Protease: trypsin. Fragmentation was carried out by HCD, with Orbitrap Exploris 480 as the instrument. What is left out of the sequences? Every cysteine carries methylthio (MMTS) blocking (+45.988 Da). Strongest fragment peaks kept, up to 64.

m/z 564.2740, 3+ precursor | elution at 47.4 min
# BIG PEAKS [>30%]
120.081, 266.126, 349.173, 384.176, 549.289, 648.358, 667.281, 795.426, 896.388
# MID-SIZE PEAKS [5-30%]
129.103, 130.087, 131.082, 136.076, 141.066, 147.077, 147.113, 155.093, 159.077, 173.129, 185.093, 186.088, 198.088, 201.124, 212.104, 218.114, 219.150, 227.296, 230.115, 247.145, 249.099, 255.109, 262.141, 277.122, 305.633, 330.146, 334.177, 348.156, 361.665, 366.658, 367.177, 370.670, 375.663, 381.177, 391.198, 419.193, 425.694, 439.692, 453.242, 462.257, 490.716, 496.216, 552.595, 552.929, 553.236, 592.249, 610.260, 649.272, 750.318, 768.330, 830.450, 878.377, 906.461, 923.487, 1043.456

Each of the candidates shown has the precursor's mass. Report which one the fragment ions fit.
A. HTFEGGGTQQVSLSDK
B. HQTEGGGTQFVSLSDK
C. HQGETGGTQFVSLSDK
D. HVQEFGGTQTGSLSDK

HQTEGGGTQFVSLSDK (B). Matched b and y ions by option: 7 for A, 19 for B, 17 for C and 5 for D.

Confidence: almost certain
Matched peaks:
120.081 immonium F
129.103 y1-H2O
130.087 y1-NH3
131.082 int. GT-CO
141.066 int. GT-H2O
147.113 y1
159.077 int. GT
173.129 int. SL-CO
201.124 int. SL
212.104 int. QT-H2O
219.150 int. FV-CO
230.115 int. QT
247.145 int. FV
249.099 b2-NH3
262.141 y2
266.126 b2
277.122 b5²⁺
305.633 b6²⁺
334.177 int. FVS
349.173 y3
367.177 b3
375.663 b8-H2O²⁺
439.692 b9-H2O²⁺
453.242 y8-H2O²⁺
462.257 y4
496.216 b4
549.289 y5
553.236 b5
592.249 b6-H2O
610.260 b6
648.358 y6
649.272 b7-H2O
667.281 b7
750.318 b8-H2O
768.330 b8
795.426 y7
878.377 b9-H2O
896.388 b9
906.461 y8-NH3
923.487 y8
1043.456 b10